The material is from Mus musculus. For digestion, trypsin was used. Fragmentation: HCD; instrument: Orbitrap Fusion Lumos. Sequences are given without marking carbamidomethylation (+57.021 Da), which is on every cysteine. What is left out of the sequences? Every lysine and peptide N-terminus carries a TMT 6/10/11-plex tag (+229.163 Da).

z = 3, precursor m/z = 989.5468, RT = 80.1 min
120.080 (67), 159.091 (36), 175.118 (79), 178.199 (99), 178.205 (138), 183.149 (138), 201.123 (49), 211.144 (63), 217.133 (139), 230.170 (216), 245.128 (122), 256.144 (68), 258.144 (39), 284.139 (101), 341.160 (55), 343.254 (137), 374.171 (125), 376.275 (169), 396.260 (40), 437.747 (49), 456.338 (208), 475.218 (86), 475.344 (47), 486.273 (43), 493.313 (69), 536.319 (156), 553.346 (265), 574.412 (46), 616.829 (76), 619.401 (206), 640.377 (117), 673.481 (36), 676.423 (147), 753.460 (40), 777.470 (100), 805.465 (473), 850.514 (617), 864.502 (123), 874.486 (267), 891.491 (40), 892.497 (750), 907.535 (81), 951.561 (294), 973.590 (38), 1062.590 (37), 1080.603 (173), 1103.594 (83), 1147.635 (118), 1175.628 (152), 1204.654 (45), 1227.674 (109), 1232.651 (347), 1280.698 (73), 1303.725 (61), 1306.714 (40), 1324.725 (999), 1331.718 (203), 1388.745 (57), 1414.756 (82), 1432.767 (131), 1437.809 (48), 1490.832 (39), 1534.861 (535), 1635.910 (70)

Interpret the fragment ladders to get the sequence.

Neutral precursor mass: 2965.619 Da, from m/z 989.5468 at charge 3+.

y series, read from the C-terminus, beginning at water plus a proton (19.018):
y1 175.118: +156.100 = R
y? 553.346: +378.228 = a gap that this step does not resolve
y? 640.377: +87.031 = S
y? 753.460: +113.083 = L/I
y? 850.514: +97.054 = P
y? 951.561: +101.047 = T
y? 1080.603: +129.042 = E
y? 1227.674: +147.071 = F
y? 1324.725: +97.051 = P
y? 1437.809: +113.084 = L/I
y? 1534.861: +97.052 = P
y? 1635.910: +101.049 = T
The whole peptide (MH+) lies 1330.72 above the last y ion, matching a gap that this step does not resolve

Reading from the N-terminal end, the b series starts at a proton (1.007):
b1 343.254: +342.247 = L/I with the terminal +229.16
b2 456.338: +113.084 = L/I
b3 619.401: +163.063 = Y
b4 676.423: +57.022 = G
b5 805.465: +129.042 = E
b6 892.497: +87.032 = S
b8 1175.628: +283.131 = a mass that would fit P + W
b9 1232.651: +57.023 = G
b10 1331.718: +99.067 = V
b11 1432.767: +101.049 = T

These steps get as far as LLYGES<gap 283.131>GVTPLPFETPLS<gap 378.228>R, leaving the gaps open. Each L may be isoleucine.

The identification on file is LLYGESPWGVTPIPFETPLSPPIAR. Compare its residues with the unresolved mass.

The gap of 283.131 is PW, calculated 283.132.
The gap of 378.228 is PPIA, calculated 378.227.
Its calculated mass is 2965.616 Da, and the precursor gives 2965.619.

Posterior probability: 99%
Fragment matches: 120.080 is imm F, 159.091 is imm W, 175.118 is y1, 183.149 is int(PI-CO), 201.123 is int(VT), 211.144 is int(PI), 217.133 is int(PF-CO), 230.170 is whole tag, 245.128 is int(PF), 256.144 is int(PW-CO), 258.144 is int(GVT), 284.139 is int(PW), 341.160 is int(PWG), 343.254 is b1, 374.171 is int(PFE), 456.338 is b2, 475.218 is int(PFET), 536.319 is y5-NH3, 553.346 is y5, 619.401 is b3, 640.377 is y6, 676.423 is b4, 753.460 is y7, 777.470 is a5, 805.465 is b5, 850.514 is y8, 864.502 is a6, 874.486 is b6-H2O, 892.497 is b6, 951.561 is y9, 1062.590 is y10-H2O, 1080.603 is y10, 1147.635 is a8, 1175.628 is b8, 1204.654 is a9, 1227.674 is y11, 1232.651 is b9, 1303.725 is a10, 1306.714 is y12-H2O, 1324.725 is y12, 1331.718 is b10, 1414.756 is b11-H2O, 1432.767 is b11, 1437.809 is y13, 1534.861 is y14, 1635.910 is y15